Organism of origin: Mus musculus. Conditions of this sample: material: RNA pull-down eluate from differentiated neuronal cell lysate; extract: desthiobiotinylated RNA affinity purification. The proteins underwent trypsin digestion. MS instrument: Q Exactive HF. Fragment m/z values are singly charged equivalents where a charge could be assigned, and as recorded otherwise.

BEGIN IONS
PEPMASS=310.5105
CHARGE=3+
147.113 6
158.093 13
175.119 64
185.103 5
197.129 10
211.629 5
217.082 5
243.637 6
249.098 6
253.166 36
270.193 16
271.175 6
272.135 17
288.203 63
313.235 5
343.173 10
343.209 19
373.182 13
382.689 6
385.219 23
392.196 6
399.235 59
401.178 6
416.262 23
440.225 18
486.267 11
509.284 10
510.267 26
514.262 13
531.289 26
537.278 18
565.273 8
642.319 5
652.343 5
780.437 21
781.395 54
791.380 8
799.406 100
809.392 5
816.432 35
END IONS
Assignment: LRDEQLR, probability 0.99
Mods: none
Formula: C38H68N14O13
Calculated mass: 928.5090 Da
Intensity explained: 62%
Source protein: Threonine--tRNA ligase 2, cytoplasmic (Tars3, Q8BLY2)
Protein positions: 32-38
Residues the ladder does not order: none
Fragment annotation: {"158.093": "y1-NH3", "175.119": "y1", "253.166": "b2-NH3", "270.193": "b2", "271.175": "y2-NH3", "272.135": "RD internal", "288.203": "y2", "385.219": "b3", "399.235": "y3-NH3", "401.178": "RDE internal", "416.262": "y3", "486.267": "a4", "514.262": "b4", "642.319": "b5", "799.406": "y6-NH3", "816.432": "y6"}